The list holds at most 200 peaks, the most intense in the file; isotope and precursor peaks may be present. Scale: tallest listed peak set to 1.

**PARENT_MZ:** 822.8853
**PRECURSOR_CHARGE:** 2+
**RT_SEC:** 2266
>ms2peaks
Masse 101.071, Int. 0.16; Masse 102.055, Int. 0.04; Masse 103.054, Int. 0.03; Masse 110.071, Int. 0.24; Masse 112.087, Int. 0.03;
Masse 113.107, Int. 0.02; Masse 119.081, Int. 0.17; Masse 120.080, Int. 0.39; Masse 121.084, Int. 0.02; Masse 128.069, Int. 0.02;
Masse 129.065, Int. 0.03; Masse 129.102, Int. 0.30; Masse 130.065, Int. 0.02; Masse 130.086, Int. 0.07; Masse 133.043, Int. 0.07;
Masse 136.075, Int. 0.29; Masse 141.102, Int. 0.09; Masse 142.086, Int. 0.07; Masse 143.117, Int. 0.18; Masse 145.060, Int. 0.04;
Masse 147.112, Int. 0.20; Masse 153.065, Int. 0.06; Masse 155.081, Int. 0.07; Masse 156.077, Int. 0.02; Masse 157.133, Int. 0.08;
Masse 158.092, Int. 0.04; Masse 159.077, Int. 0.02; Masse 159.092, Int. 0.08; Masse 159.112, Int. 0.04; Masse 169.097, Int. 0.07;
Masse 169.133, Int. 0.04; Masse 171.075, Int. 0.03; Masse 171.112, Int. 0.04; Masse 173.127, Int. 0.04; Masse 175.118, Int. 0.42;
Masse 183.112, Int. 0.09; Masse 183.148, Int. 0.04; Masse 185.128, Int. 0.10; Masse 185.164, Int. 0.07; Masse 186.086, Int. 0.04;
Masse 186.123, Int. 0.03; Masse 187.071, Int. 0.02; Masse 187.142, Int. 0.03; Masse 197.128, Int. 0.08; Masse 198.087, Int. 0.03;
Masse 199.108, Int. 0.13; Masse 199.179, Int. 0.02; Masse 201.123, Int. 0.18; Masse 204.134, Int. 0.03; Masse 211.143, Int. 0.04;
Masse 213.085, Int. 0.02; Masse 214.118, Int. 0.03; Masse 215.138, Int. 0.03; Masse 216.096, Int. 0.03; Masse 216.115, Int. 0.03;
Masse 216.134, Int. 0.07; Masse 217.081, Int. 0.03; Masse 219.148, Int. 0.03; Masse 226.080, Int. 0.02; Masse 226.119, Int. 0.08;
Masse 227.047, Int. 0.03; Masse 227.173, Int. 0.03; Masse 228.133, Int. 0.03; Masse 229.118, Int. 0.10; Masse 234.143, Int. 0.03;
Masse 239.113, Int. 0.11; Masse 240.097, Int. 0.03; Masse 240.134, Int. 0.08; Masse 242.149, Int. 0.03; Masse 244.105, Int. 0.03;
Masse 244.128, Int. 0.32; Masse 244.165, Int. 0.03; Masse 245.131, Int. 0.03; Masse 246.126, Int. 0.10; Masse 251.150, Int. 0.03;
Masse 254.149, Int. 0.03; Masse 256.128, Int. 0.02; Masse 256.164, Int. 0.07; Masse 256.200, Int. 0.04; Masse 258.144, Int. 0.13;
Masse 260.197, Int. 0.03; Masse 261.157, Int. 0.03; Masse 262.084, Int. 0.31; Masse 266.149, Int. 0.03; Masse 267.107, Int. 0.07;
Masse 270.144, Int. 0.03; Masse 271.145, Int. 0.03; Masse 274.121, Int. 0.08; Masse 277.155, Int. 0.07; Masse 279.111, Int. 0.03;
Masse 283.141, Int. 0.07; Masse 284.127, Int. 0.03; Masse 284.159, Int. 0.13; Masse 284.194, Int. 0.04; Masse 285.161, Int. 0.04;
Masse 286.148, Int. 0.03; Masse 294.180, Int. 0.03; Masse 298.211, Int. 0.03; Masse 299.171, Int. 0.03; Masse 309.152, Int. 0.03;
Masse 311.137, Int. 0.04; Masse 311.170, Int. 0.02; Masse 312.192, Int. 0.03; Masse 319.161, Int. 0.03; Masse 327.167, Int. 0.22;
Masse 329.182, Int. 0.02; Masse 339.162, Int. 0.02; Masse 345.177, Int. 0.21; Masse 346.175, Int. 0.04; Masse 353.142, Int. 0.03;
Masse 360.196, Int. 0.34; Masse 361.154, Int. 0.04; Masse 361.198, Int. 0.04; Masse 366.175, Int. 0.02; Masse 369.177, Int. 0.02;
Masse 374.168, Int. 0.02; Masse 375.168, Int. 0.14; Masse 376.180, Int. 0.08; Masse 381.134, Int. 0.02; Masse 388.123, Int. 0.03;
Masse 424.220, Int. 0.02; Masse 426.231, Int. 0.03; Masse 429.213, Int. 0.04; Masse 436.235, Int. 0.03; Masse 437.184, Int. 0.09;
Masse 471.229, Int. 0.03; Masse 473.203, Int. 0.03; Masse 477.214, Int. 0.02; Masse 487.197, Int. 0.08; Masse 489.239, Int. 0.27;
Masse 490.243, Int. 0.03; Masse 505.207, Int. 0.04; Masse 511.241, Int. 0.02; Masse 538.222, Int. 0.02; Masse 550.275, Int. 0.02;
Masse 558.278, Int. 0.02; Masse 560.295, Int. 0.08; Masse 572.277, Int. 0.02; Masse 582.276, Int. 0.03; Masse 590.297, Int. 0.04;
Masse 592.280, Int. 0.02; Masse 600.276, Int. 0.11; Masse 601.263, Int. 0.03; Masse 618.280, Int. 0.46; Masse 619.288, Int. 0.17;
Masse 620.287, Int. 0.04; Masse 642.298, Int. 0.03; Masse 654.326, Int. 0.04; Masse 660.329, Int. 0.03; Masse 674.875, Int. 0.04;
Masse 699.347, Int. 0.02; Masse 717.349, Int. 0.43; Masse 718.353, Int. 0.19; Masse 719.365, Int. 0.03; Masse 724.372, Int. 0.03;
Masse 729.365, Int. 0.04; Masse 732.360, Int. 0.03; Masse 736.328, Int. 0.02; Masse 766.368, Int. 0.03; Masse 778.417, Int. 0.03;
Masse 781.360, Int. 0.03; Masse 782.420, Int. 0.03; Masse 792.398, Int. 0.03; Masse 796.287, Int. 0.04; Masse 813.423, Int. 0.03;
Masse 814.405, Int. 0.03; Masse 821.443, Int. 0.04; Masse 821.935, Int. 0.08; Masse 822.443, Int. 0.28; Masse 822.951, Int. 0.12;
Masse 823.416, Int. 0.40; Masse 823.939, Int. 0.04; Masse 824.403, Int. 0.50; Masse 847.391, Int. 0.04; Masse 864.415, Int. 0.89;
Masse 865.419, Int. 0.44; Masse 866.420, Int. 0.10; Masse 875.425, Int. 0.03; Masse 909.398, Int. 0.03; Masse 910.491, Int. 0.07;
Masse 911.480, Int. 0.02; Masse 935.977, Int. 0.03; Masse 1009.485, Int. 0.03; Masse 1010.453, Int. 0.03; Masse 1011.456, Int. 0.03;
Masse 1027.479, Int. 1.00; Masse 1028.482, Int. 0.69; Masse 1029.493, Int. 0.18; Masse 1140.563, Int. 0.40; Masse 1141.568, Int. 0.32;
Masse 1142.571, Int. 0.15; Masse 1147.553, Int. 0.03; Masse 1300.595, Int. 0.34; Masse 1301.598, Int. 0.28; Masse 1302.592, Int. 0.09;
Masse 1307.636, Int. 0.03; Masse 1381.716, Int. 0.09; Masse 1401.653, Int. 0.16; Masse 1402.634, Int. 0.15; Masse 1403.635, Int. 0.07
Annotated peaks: 101.071 (immonium Q), 102.055 (immonium E), 112.087 (immonium R-NH3), 120.080 (immonium F), 121.084 (immonium F isotope), 133.043 (immonium C(cam)), 136.075 (immonium Y), 145.060 (b(2)+), 158.092 (y(1)-NH3+), 159.077 (int(EG-CO)), 173.127 (int(VT-CO)), 175.118 (y(1)+), 183.112 (int(VT-H2O)), 186.086 (int(GQ)), 187.071 (int(EG)), 201.123 (int(VT)), 216.134 (a(3)+), 226.119 (b(3)-H2O+), 229.118 (int(VE)), 240.134 (int(GVT-H2O)), 244.128 (b(3)+), 245.131 (b(3)+ isotope), 246.126 (int(C[Carbamidomethyl]L-CO)), 258.144 (int(GVT)), 262.084 (int(TC[Carbamidomethyl])), 274.121 (int(C[Carbamidomethyl]L)), 277.155 (int(LY)), 283.141 (int(YF-CO)), 286.148 (y(2)-NH3+), 311.137 (int(YF)), 327.167 (b(4)-H2O+), 345.177 (b(4)+), 360.196 (y(3)+), 361.154 (int(VTC[Carbamidomethyl])), 361.198 (y(3)+ isotope), 375.168 (int(TC[Carbamidomethyl]L)), 424.220 (int(LYF)), 437.184 (int(C[Carbamidomethyl]LY)), 471.229 (y(4)-H2O+), 477.214 (a(5)+), 487.197 (b(5)-H2O+), 489.239 (y(4)+), 490.243 (y(4)+ isotope), 505.207 (b(5)+), 590.297 (a(6)+), 600.276 (b(6)-H2O+), 618.280 (b(6)+), 619.288 (b(6)+ isotope), 620.287 (b(6)+ 2nd isotope), 699.347 (y(6)-H2O+), 717.349 (y(6)+), 718.353 (y(6)+ isotope), 781.360 (b(7)+), 847.391 (y(7)-NH3+), 864.415 (y(7)+), 865.419 (y(7)+ isotope), 866.420 (y(7)+ 2nd isotope), 1009.485 (b(9)-H2O+), 1010.453 (y(8)-NH3+), 1011.456 (y(8)-NH3+ isotope), 1027.479 (b(9)+), 1028.482 (b(9)+ isotope), 1029.493 (b(9)+ 2nd isotope), 1140.563 (y(9)+), 1141.568 (y(9)+ isotope), 1142.571 (y(9)+ 2nd isotope), 1300.595 (y(10)+), 1301.598 (y(10)+ isotope), 1302.592 (y(10)+ 2nd isotope), 1401.653 (y(11)+)
Leading candidate: SGVTC[Carbamidomethyl]LYFVEEGQR
Chance of being right: 0.99
Next best: -
Formula: C71H109N19O24S
Calculated mass: 1643.7614 Da
Error: -3.2 ppm
Share of listed intensity explained: 62%
Bond coverage: 11 of 13
Order not shown by the fragments: S1-G2, G12-Q13

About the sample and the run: Organism of origin: Homo sapiens. Recorded for this sample: run type: fraction series; strain: MHCC97H; material: cells; health: hepatocellular carcinoma; method: Q Exactive, data-dependent LC-MS/MS. Fragmentation by HCD.